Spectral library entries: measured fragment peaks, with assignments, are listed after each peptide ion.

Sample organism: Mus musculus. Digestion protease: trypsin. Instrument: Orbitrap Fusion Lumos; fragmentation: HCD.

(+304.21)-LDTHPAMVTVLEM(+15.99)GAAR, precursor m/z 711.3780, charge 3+
110.071 69 Imm-H
136.076 24
141.102 17 internal PA-28
169.097 47 internal PA
175.119 22 y1
178.258 22
230.171 22
239.114 18 internal TH
300.138 36 internal PAM
372.223 45
386.220 82 b4^2
418.299 19 b1
426.247 29
434.746 25 b5^2
451.321 25
456.268 19
470.265 100 b6^2
533.326 85 b2
535.785 45 b7^2
562.668 19
563.003 55
586.296 21 y6-64
600.697 51
626.838 39 b9-18^2
634.373 94 b3
638.391 19
699.379 36 y7-64
743.438 39 a4
763.378 21 y7
771.433 75 b4
798.448 30 y8-64
844.000 18
899.495 94 y9-64
963.495 38 y9
998.564 51 y10-64
1062.559 21 y10
1129.605 55 y11-64
1200.640 24 y12-64
1297.694 64 y13-64
1361.687 22 y13
ID confidence: 0.99

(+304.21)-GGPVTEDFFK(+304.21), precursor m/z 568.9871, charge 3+
102.055 9 Imm-E
110.071 14
120.081 69 Imm-F
178.053 6
178.259 45
203.103 6 internal TE-28
210.025 7
227.066 6
230.171 14
231.098 14 internal TE
235.108 8
258.659 12
305.214 18 intact tag
326.134 11
346.124 37 internal TED
348.257 9
349.151 6
349.712 16
351.691 9
358.717 20
362.236 8 b1
388.289 14
418.298 6
419.258 72 b2
451.320 100 y1
471.747 7
512.802 19
552.260 8
555.345 9
587.385 27 a4
596.338 8
598.389 87 y2
614.376 8
615.379 89 b4
698.417 17 b5-18
712.432 10
716.428 15 b5
745.458 18 y3
860.484 18 y4
960.497 50 b7
ID confidence: 0.99

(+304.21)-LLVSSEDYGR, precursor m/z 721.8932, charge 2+
110.071 4
136.076 10 Imm-Y
158.093 7 y1-17
175.119 20 y1
178.260 8
215.114 6 y2-17
230.170 12
232.141 4 y2
305.215 12 intact tag
323.225 5
378.178 9 y3-17
390.304 12 a1
395.204 100 y3
418.299 26 b1
419.142 5 internal SSED
451.320 6
475.319 4
493.205 4 y4-17
510.231 14 y4
531.383 22 b2
548.373 13
630.451 19 b3
717.486 5 b4
726.308 4 y6
813.338 13 y7
830.455 4
912.407 11 y8
1025.491 19 y9
1048.586 23 b7
1138.574 5
1213.620 10
1265.624 4
1267.634 5
1268.643 8
1270.643 9
1282.646 37
1284.654 20
1285.657 45
1286.660 48
1288.663 43
ID confidence: 0.99